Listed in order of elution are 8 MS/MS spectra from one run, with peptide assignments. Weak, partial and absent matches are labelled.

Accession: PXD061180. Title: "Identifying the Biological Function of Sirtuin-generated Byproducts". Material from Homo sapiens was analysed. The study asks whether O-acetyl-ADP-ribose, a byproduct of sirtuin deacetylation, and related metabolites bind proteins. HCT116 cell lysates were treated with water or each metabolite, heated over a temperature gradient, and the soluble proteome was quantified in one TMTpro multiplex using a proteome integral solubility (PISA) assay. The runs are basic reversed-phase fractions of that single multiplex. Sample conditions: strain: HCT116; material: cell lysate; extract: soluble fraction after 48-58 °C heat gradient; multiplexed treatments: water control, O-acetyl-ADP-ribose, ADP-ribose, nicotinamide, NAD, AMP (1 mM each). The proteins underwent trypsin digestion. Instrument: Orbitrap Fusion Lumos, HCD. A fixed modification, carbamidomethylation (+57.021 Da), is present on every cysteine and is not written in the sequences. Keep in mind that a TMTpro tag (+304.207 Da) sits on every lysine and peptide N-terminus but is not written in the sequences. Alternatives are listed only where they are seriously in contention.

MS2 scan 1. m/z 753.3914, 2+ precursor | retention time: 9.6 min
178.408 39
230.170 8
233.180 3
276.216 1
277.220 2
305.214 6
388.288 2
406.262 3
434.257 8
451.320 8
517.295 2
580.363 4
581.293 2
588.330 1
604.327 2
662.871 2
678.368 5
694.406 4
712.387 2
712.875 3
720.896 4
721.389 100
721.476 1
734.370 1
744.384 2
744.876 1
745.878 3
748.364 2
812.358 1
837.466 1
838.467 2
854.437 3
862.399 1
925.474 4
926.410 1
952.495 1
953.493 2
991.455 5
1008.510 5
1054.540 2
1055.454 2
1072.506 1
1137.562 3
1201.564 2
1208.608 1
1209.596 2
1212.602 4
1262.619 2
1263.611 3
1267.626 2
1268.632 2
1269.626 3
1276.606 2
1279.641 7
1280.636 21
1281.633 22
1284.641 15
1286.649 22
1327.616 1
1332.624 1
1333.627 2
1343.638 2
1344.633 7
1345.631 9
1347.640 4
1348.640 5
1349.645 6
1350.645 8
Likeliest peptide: EM[Oxidation]ACNEK
Reliability: moderate
Fragment annotation: cleaved tag at 305.21; a1 at 406.26; b1 at 434.26; y1 at 451.32; b2-CH4SO at 517.30; y2 at 580.36; b2 at 581.29; b3-CH4SO at 588.33; y3 at 694.41; p-CH4SO 2+ at 721.39; p-H2O 2+ at 744.38; p-NH3 2+ at 744.88; b4-CH4SO at 748.36; b4 at 812.36; y4 at 854.44; y5 at 925.47; b5 at 926.41; b6-CH4SO at 991.46; y6-CH4SO at 1008.51; b6 at 1055.45; y6 at 1072.51

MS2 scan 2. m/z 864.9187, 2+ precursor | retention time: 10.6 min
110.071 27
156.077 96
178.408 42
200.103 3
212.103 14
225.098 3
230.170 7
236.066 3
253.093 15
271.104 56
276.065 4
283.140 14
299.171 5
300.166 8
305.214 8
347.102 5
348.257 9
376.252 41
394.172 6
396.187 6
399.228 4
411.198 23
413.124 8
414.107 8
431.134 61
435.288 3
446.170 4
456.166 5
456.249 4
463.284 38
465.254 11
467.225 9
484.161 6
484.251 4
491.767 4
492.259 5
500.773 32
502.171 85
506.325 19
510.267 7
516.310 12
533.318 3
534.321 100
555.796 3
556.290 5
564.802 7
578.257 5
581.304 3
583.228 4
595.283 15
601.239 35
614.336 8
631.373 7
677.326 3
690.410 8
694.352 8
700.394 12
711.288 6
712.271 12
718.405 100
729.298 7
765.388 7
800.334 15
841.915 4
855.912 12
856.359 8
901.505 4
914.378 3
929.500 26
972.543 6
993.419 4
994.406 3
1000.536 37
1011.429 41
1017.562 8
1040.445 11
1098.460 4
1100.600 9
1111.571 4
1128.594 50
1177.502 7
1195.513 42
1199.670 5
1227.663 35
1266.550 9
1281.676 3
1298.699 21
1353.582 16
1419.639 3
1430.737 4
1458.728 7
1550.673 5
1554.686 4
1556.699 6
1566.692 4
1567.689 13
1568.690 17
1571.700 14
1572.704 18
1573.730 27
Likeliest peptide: ASAPSPNAQVACDH
Reliability: very high
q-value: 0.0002; Protein match: E3 ubiquitin/ISG15 ligase TRIM25 (TRIM25, Q14258); Species: Homo sapiens; Specificity: one end was not made by the enzyme
Fragment annotation: imm. H at 110.07; y1 at 156.08; int. AQ at 200.10; int. PN at 212.10; y2-H2O at 253.09; y2 at 271.10; int. CD at 276.07; int. PNA at 283.14; int. AQV at 299.17; cleaved tag at 305.21; int. ACD at 347.10; a1 at 348.26; b1 at 376.25; int. PSPN at 396.19; int. PNAQ at 411.20; y3-H2O at 413.12; y3 at 431.13; a2 at 435.29; int. VACD at 446.17; b2 at 463.28; int. PSPNA at 467.23; y4-H2O at 484.16; y4 at 502.17; a3 at 506.33; int. PNAQV at 510.27; b3-H2O at 516.31; b3 at 534.32; int. PNAQVA at 581.30; y5-H2O at 583.23; int. PSPNAQ at 595.28; y5 at 601.24; b4 at 631.37; a5 at 690.41; b5-H2O at 700.39; y6-H2O at 711.29; y6-NH3 at 712.27; b5 at 718.41; y6 at 729.30; y7 at 800.33; p-H2O 2+ at 855.91; a7 at 901.51; y8 at 914.38; b7 at 929.50; a8 at 972.54; y9-H2O at 993.42; y9-NH3 at 994.41; b8 at 1000.54; y9 at 1011.43; y10 at 1098.46; a9 at 1100.60; b9-NH3 at 1111.57; b9 at 1128.59; y11-H2O at 1177.50; y11 at 1195.51; a10 at 1199.67; b10 at 1227.66; y12 at 1266.55; b11-NH3 at 1281.68; b11 at 1298.70; y13 at 1353.58; a12 at 1430.74; b12 at 1458.73

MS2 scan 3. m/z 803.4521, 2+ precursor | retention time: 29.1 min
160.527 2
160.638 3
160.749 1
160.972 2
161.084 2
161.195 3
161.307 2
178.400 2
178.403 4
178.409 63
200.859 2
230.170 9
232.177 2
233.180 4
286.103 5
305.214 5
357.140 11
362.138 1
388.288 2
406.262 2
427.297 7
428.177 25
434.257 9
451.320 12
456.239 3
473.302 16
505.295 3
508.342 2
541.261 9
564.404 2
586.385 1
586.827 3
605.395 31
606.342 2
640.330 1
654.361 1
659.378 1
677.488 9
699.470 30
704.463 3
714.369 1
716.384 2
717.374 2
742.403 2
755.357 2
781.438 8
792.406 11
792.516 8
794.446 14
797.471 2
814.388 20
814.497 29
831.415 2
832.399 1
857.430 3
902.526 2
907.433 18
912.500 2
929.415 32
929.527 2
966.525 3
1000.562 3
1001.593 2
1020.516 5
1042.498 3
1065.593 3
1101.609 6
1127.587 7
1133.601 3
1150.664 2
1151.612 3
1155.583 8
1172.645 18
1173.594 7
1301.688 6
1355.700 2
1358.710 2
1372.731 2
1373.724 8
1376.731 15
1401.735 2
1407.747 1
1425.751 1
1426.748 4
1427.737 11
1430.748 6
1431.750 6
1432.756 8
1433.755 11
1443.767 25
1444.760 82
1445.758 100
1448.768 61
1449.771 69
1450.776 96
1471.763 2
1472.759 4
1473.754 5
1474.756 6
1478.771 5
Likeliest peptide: EATADDLIK + a sodium ion in place of a proton (+21.982 Da) (site open)
Reliability: high
Protein match: DNA damage-binding protein 1 (DDB1, Q16531); Species: Homo sapiens
Fragment annotation: cleaved tag at 305.21; a1 at 406.26; b1 at 434.26; y1 at 451.32; b2 at 505.30; y2 at 564.40; y8 2+ at 586.83; b3 at 606.34; y3 at 677.49; b5 at 792.41; p-H2O 2+ at 794.45; y4-NH3 at 797.47; y4 at 814.50; y5-NH3 at 912.50; b6 at 929.42; y5 at 929.53; y6 at 1000.56; b7 at 1042.50; y7 at 1101.61; a8 at 1127.59; b8 at 1155.58; y8 at 1172.65

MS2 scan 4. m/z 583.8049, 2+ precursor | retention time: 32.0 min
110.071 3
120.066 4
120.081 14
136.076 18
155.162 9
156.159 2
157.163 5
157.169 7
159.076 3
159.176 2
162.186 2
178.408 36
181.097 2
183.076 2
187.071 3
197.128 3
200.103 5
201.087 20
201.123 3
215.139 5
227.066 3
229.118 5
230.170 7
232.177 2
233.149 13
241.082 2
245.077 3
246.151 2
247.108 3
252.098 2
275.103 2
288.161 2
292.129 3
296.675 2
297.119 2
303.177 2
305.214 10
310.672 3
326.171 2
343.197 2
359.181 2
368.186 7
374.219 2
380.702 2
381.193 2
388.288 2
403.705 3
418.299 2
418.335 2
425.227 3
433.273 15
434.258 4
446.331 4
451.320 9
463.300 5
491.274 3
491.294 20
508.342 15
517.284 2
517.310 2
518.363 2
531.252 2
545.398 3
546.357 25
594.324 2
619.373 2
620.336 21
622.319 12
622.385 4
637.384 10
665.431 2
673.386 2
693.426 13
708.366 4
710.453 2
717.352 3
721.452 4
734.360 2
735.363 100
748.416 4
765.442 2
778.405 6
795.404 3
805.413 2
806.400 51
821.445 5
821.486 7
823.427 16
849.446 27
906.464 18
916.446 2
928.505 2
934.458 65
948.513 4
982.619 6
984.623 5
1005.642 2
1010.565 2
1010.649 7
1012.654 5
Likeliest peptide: WEDAQIT
Reliability: very high
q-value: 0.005; Protein match: Sorting nexin-2 (SNX2, O60749); Species: Homo sapiens; Specificity: one end was not made by the enzyme
Fragment annotation: y1 at 120.07; y2-H2O at 215.14; y2 at 233.15; cleaved tag at 305.21; y3-H2O at 343.20; a1 at 463.30; b1 at 491.29; b2 at 620.34; b3-H2O at 717.35; b3 at 735.36; a4 at 778.41; b4 at 806.40; a5 at 906.46; b5-H2O at 916.45; b5 at 934.46

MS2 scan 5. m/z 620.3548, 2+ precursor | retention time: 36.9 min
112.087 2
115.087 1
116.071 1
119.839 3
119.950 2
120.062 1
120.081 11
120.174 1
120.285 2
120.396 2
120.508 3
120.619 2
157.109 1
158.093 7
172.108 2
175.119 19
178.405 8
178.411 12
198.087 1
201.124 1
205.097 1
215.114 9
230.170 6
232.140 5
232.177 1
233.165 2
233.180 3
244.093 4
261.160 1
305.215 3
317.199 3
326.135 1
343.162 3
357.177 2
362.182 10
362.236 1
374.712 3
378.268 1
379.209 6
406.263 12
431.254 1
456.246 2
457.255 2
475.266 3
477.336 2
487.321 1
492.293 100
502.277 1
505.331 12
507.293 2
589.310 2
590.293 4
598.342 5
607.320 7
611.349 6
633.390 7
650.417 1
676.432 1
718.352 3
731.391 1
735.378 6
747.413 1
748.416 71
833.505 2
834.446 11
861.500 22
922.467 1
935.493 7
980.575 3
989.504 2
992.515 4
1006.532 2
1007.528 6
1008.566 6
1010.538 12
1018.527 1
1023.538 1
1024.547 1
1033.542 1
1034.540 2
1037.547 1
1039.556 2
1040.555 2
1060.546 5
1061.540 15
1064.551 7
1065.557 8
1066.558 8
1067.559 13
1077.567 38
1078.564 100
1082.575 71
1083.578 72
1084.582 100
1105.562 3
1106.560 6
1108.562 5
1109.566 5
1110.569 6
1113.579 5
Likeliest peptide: TVQDLFGR
Reliability: very high
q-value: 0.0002; Protein match: Stress-70 protein, mitochondrial (HSPA9, P38646); Species: Homo sapiens; Specificity: one end was not made by the enzyme
Fragment annotation: imm. R-NH3 at 112.09; imm. F at 120.08; y1-H2O at 157.11; y1-NH3 at 158.09; y1 at 175.12; y2-NH3 at 215.11; y2 at 232.14; cleaved tag at 305.22; int. VQD at 343.16; int. QDL at 357.18; y3-NH3 at 362.18; a1 at 378.27; y3 at 379.21; b1 at 406.26; int. VQDL at 456.25; y4-NH3 at 475.27; a2 at 477.34; b2-H2O at 487.32; y4 at 492.29; b2 at 505.33; y5-H2O at 589.31; y5-NH3 at 590.29; y5 at 607.32; p-H2O 2+ at 611.35; b3 at 633.39; y6-NH3 at 718.35; b4-NH3 at 731.39; y6 at 735.38; b4 at 748.42; a5 at 833.51; y7 at 834.45; b5 at 861.50; a6 at 980.58; b6 at 1008.57

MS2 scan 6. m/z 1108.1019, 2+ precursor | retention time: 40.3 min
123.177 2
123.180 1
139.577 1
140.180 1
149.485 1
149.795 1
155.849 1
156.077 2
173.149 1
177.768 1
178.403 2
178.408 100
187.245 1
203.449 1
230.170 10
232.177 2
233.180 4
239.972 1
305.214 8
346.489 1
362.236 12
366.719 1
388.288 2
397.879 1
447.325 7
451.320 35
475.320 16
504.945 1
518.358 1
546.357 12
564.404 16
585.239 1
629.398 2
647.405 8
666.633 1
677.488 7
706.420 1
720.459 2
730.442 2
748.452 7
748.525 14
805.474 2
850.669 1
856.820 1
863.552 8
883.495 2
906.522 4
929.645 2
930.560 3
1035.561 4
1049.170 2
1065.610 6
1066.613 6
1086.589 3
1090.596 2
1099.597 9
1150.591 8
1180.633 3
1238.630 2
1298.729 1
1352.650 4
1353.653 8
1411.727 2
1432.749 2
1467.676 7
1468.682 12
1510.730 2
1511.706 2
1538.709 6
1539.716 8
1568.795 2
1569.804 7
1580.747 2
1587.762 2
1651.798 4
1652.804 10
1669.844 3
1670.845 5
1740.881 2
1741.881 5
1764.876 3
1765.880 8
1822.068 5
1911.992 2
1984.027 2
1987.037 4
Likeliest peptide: GIATTGTEDSDDALLK
Reliability: very high
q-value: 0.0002; Specificity: one end was not made by the enzyme
Fragment annotation: cleaved tag at 305.21; b1 at 362.24; a2 at 447.33; y1 at 451.32; b2 at 475.32; a3 at 518.36; b3 at 546.36; y2 at 564.40; b4-H2O at 629.40; b4 at 647.41; y3 at 677.49; a5 at 720.46; b5-H2O at 730.44; b5 at 748.45; y4 at 748.53; b6 at 805.47; y5 at 863.55; b7 at 906.52; b8 at 1035.56; y7 at 1065.61; y7 M+1 at 1066.61; p-NH3 2+ at 1099.60; b9 at 1150.59; y8 at 1180.63; b11 at 1352.65; b12 at 1467.68; b13 at 1538.71; b13 M+1 at 1539.72; y12 at 1568.80; b14 at 1651.80; y13-NH3 at 1652.80; y13 at 1669.84; y13 M+1 at 1670.85; y14 at 1740.88; b15 at 1764.88

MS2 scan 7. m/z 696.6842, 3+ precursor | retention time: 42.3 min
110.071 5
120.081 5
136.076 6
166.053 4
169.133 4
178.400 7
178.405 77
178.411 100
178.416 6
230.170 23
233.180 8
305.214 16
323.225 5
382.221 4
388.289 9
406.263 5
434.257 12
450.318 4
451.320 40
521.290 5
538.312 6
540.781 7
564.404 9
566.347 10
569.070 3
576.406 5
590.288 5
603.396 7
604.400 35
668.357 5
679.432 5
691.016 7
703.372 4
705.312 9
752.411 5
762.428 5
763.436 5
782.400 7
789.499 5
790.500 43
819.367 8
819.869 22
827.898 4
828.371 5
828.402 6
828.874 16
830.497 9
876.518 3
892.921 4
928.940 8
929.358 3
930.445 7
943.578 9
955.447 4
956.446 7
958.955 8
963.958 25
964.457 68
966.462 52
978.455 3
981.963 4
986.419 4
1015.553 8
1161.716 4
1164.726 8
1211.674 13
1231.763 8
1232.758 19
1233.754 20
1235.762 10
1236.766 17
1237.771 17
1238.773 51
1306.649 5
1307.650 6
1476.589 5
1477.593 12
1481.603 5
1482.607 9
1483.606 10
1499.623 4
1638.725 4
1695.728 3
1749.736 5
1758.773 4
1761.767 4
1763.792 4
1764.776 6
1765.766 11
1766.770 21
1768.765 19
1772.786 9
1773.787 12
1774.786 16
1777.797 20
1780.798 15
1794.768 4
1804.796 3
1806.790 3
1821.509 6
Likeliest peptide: ESFNPESYELDK with a sodium ion in place of a proton (+21.982 Da); the site is not settled
Reliability: low
Fragment annotation: imm. F at 120.08; imm. Y at 136.08; cleaved tag at 305.21; a1 at 406.26; b1 at 434.26; y1 at 451.32; b2 at 521.29; y6 2+ at 540.78; y2 at 566.35; b3 at 668.36; y3 at 679.43; p-NH3 3+ at 691.02; b4 at 782.40; y11 2+ at 827.90; y11 2+ M+1 at 828.40; y8 at 1306.65; y8 M+1 at 1307.65

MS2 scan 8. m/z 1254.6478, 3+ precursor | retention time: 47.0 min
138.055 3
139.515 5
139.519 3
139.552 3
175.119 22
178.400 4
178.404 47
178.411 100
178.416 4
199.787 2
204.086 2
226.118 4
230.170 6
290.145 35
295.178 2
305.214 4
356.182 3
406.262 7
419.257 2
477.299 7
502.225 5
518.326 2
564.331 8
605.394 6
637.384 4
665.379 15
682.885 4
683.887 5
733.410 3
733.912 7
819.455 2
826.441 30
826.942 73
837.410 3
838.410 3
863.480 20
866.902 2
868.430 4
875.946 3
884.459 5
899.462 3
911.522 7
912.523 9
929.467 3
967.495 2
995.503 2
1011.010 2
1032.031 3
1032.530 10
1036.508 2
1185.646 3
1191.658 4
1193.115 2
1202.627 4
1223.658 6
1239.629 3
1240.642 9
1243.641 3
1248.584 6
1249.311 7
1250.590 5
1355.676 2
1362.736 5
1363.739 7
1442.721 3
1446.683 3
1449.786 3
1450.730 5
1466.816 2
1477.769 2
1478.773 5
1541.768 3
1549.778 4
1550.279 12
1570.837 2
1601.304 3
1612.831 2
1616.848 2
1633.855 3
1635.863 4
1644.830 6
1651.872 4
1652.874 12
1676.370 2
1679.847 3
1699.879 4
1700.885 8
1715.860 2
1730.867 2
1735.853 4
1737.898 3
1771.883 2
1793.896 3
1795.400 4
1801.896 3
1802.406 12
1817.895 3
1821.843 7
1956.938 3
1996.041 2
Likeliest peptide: TASTPTPPQTGGGLEPQAN[Deamidated]GETPQVAVIVRPDDR
Reliability: high
Protein match: Eukaryotic translation initiation factor 4 gamma 1 (EIF4G1, Q04637); Species: Homo sapiens
Fragment annotation: y1 at 175.12; y2 at 290.15; cleaved tag at 305.21; b1 at 406.26; b2 at 477.30; y4 at 502.23; b3 at 564.33; a4 at 637.38; b4 at 665.38; y12 2+ at 682.89; y13 2+ at 733.41; y15 2+ at 826.44; b6 at 863.48; y19 2+ at 1032.03; b9 at 1185.65; b14 at 1570.84; y15-H2O at 1633.86; y15 at 1651.87; b15 at 1699.88; b18 at 1996.04